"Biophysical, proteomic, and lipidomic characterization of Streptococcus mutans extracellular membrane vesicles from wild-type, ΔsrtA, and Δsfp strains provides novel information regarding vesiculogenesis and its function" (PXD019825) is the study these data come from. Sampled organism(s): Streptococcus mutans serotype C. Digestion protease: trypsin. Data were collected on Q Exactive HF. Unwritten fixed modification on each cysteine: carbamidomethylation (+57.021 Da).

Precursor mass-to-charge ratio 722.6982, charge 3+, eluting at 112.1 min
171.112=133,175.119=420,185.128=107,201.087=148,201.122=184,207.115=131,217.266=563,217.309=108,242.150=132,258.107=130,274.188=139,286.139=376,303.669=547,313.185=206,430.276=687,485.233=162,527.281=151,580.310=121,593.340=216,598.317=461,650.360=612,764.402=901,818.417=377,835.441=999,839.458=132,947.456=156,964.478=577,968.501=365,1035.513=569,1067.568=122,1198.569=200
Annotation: 175.119 is y1 +R | 274.188 is y2 +V | 430.276 is y4 +GV | 593.340 is y5 +Y | 650.360 is y6 +G | 764.402 is y7 +N | 835.441 is y8 +A | 964.478 is y9 +E | 1035.513 is y10 +A | 1198.569 is y11 +Y | 171.112 is b2 +IG | 286.139 is b3 +D | 527.281 is b6 +IGA | 598.317 is b7 +A | 839.458 is b9 +IQ | 968.501 is b10 +E | 818.417 is y8-NH3 | 947.456 is y9-NH3 | 580.310 is b7-H2O | 185.128 is internal-AI | 201.087 is internal-AE | 242.150 is internal-IQ | 258.107 is internal-QE | 313.185 is internal-AIQ
Possible identities:
  IGDIGAAIQEYAEANGYGVVR, 99%
Chemical formula: C95H148N26O32
Error: -1.2 ppm
Backbone bonds with an ion: 15 of 20
From protein: Methionine aminopeptidase (map, A0AAX1K346)
Location: 174-194